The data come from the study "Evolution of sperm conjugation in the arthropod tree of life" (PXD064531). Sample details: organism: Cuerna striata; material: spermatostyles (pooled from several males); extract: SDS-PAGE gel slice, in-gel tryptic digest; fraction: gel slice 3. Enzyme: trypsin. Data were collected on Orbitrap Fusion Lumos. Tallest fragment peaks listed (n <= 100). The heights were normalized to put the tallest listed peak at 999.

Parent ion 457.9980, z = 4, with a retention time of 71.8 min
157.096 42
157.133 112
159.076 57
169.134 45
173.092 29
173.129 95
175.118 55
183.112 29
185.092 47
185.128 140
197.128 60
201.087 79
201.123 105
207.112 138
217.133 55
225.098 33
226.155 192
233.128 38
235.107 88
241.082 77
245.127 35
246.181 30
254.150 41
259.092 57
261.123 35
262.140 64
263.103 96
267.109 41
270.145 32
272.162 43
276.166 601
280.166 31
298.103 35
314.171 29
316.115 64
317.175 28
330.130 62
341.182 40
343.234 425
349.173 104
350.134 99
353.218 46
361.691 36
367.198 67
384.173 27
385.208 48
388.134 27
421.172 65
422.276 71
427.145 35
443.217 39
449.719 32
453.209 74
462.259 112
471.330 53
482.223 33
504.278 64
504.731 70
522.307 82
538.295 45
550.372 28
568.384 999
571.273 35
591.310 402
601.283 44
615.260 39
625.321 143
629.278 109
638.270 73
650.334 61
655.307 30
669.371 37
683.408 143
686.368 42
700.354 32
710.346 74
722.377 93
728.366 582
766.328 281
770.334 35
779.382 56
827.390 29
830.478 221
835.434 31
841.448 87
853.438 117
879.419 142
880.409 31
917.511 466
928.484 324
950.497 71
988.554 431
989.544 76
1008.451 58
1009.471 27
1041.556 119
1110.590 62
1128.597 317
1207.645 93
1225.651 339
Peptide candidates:
1) IAEEEGVIASFDPKPVK | very high
Mods: none | Calculated monoisotopic mass: 1827.9618 Da | Share of listed intensity explained: 35% | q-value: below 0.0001
Peak labels: 157.133 -> a2; 185.128 -> b2; 246.181 -> y2; 254.150 -> int. IAS-18; 272.162 -> int. IAS; 298.103 -> int. EEG-18; 314.171 -> b3; 316.115 -> int. EEG; 330.130 -> int. AEE; 341.182 -> int. DPK; 343.234 -> y3; 350.134 -> int. SFD; 388.134 -> int. EEE; 421.172 -> int. ASFD; 422.276 -> int. PKPV; 443.217 -> b4; 471.330 -> y4; 568.384 -> y5; 601.283 -> a6; 629.278 -> b6; 683.408 -> y6; 830.478 -> y7; 917.511 -> y8; 988.554 -> y9